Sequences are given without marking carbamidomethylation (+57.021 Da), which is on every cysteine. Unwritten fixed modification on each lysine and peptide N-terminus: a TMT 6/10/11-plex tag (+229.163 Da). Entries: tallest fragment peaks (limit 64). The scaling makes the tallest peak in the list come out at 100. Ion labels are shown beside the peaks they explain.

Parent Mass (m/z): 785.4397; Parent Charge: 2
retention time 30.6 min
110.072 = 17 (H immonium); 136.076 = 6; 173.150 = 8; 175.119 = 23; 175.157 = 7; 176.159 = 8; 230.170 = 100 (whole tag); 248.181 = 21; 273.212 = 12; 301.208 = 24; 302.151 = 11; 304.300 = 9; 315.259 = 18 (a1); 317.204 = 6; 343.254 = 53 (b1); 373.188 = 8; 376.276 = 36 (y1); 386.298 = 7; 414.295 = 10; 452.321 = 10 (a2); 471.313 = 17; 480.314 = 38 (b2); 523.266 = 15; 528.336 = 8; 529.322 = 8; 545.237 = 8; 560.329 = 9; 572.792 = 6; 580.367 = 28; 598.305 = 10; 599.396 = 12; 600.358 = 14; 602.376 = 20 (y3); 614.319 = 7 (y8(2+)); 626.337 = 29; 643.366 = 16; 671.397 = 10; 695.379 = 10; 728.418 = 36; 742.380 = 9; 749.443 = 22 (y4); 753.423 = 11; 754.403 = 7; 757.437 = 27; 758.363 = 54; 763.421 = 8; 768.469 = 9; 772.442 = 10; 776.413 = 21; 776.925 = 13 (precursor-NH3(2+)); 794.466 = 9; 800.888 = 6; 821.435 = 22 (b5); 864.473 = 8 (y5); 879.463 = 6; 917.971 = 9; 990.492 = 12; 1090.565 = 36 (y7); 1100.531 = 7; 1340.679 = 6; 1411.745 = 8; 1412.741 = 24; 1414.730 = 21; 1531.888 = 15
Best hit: LHPEDFPEK [99%]
Modifications: only the fixed ones
Formula: C67[13C]8H114N14[15N]2O20
Monoisotopic mass: 1568.8604 Da
Mass error: +2.8 ppm
Explained intensity: 37%
Bonds covered: 6 of 8
Organism: Rattus norvegicus
Precursor neutral mass: 1568.865 Da

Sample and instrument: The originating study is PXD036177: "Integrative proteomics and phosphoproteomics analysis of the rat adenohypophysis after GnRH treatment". Biological source: Rattus norvegicus. The sample: material: adenohypophysis; multiplexed conditions: negative control and GnRH (gonadorelin) treated. Digestion: trypsin. Instrument = Q Exactive HF; fragmentation = HCD.